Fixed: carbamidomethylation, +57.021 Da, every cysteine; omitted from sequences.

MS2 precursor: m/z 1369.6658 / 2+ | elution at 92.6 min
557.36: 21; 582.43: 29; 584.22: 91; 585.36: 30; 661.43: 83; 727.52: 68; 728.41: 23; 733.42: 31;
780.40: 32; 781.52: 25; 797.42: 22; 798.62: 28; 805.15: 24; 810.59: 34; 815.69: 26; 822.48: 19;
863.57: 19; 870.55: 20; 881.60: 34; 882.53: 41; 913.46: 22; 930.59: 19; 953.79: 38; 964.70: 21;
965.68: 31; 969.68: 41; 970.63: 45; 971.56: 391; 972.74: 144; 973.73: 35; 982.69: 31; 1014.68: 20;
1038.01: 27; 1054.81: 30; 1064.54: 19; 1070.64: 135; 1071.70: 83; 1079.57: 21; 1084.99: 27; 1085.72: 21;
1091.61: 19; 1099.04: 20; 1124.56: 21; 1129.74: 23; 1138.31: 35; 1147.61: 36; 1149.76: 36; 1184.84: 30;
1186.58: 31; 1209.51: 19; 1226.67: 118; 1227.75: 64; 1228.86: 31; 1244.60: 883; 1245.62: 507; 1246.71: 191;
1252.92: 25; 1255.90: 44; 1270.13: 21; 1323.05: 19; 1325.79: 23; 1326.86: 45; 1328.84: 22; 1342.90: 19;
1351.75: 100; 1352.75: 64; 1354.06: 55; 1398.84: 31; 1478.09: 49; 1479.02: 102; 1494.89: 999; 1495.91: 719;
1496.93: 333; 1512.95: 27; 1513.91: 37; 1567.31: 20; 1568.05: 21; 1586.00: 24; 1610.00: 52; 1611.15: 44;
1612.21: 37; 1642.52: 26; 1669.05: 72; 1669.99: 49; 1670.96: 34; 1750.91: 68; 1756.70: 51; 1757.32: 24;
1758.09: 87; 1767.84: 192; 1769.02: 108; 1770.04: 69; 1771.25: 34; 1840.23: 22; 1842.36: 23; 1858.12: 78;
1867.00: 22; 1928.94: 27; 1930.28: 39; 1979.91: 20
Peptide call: SIMDHPEATFDPGNGVVPFPNDLLR [confident]
Theoretical neutral mass: 2737.3170 Da; Cleavages seen: 8 of 24; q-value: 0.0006; From protein: Lipoprotein (MXAN_7039, Q1CWS1); Specificity: one end was not made by the enzyme
Peak assignments: [(727.52, "y6"), (971.56, "y8"), (1070.64, "y9"), (1226.67, "y11"), (1494.89, "y14"), (1610.00, "y15"), (1858.12, "y17"), (584.22, "b5"), (1244.60, "b11"), (1767.84, "b17"), (1750.91, "b17-NH3"), (585.36, "b5 isotope"), (728.41, "y6 isotope"), (972.74, "y8 isotope"), (1071.70, "y9 isotope"), (1227.75, "y11 isotope"), (1245.62, "b11 isotope"), (1495.91, "y14 isotope"), (1611.15, "y15 isotope"), (1769.02, "b17 isotope")]

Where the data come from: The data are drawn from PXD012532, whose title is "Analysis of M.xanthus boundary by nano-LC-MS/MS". Species: Myxococcus xanthus DK 1622. The sample: strain: DK1622; material: colony cells from interaction zone; medium: CTT agar (1.5%); pairing: wild type with wild type (non-boundary); genotype: wild type. Enzymatic digestion was performed using trypsin. The peptide ions were fragmented by CID; the mass spectrometer was LTQ Orbitrap Velos. Fragments were measured at unit resolution, so match them within 0.5 m/z.